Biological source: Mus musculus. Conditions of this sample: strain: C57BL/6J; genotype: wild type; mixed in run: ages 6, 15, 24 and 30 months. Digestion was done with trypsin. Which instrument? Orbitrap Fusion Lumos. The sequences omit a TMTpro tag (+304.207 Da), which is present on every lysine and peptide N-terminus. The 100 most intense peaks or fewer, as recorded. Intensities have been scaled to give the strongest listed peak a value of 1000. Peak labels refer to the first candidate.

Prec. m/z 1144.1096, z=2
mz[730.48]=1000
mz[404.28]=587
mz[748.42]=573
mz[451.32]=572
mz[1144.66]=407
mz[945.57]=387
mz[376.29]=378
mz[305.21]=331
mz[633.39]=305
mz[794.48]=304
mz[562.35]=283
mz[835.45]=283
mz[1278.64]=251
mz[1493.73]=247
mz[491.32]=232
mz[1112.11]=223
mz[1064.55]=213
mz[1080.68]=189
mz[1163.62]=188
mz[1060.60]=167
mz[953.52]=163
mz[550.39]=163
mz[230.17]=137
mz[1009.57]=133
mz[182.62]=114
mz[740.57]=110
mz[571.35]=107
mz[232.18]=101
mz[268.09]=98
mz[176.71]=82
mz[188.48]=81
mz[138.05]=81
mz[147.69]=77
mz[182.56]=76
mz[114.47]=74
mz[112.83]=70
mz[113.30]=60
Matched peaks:
y1 +K	451.32
y2 +V	550.39
y4 +PM(+15.99)	794.48
y7 +GGT	1009.57
b1 +V	404.28
b2 +S	491.32
b3 +A	562.35
b4 +A	633.39
b5 +D	748.42
b6 +S	835.45
b8 +TQ	1064.55
b9 +V	1163.62
b10 +D	1278.64
b13 +GGT	1493.73
y4-CH4SO	730.48
y7-CH4SO	945.57
y8-CH4SO	1060.60
a1	376.29
prec-CH4SO 2+	1112.11
cleaved tag	305.21
Potential peptides:
* VSAADSTQVDGGTPM(+15.99)VK [very strong, 99%]
Explained intensity: 77%
Bond coverage: 12 of 16
From protein: Band 4.1-like protein 1 (Epb41l1, Q9Z2H5)
Location: 720-736
Protein's organism: Mus musculus
Measured neutral mass: 2286.205 Da